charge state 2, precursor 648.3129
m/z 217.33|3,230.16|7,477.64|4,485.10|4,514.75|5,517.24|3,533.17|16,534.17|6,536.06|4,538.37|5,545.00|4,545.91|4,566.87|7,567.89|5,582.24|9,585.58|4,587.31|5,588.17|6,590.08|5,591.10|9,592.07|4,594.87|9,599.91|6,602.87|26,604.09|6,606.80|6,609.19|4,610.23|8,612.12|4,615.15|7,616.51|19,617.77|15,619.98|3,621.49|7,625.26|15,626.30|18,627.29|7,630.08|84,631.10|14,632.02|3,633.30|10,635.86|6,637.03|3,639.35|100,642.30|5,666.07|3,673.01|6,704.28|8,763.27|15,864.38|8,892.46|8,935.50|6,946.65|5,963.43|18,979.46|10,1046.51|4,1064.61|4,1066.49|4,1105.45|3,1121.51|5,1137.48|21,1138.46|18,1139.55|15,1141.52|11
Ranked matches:
1) (tmt)-SSEGNC(cam)VTGR (almost certain)
Calculated mass: 1294.6139 Da; Mass error: -2.0 ppm; Matched intensity: 30%; Protein's organism: Rattus norvegicus; Order not fixed by the main ion series: G4-N5
What each peak is:
mz,ion
763.27,y7
892.46,y8 +E
979.46,y9 +S
533.17,b3 +(tmt)-SSE
704.28,b5 +GN
864.38,b6 +C(cam)
963.43,b7 +V
1064.61,b8 +T
1121.51,b9 +G
1046.51,b8-H2O
639.35,p-H2O(2+)
534.17,b3 13C

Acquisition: This sample is of Rattus norvegicus origin. The sample: strain: Han Wistar (RjHan:WI); time: 12 weeks on diet; diet: CDAA and CSAA animals mixed in one TMT plex. Enzymatic digestion was performed using trypsin. Acquisition details: instrument Orbitrap Fusion Lumos, fragmentation CID. Fragment tolerance: 0.5 m/z.